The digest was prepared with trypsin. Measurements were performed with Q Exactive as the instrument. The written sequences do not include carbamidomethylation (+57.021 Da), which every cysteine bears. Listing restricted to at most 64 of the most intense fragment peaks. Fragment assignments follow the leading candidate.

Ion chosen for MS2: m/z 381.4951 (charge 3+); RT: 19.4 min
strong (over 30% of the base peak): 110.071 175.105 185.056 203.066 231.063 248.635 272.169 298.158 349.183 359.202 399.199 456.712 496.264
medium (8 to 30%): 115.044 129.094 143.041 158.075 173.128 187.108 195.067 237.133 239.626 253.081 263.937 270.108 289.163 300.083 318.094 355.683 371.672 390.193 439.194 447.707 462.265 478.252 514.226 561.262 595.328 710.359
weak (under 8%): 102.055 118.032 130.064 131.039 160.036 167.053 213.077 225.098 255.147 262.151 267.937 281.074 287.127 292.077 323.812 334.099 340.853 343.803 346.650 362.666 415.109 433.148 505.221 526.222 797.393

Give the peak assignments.
y2 +PR at 272.169, y3 +S at 359.202, y4 +H at 496.264, y4 2+ at 248.635, y5 +V at 595.328, y6 +D at 710.359, y6 2+ at 355.683, y7 +S at 797.393, y7 2+ at 399.199, y8 2+ +D at 456.712, y9 2+ +D at 514.226, b2 +DD at 231.063, y2-NH3 at 255.147, y4-H2O at 478.252, y4-H2O 2+ at 239.626, y5-H2O 2+ at 289.163, y7-H2O 2+ at 390.193, y8-H2O 2+ at 447.707, y9-H2O 2+ at 505.221, b4-H2O at 415.109, a2 at 203.066, a3 at 318.094, internal HS at 225.098, internal VH at 237.133, internal SDVH at 439.194, Imm-H at 110.071

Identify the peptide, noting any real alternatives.
DDDSDVHSPR, 99%

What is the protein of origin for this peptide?
Sorbin and SH3 domain-containing protein 1 (Sorbs1, Q62417, Mus musculus), residues 243 to 252.

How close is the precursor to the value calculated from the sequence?
The calculated m/z comes out at 381.4951, for an error of -0.1 ppm.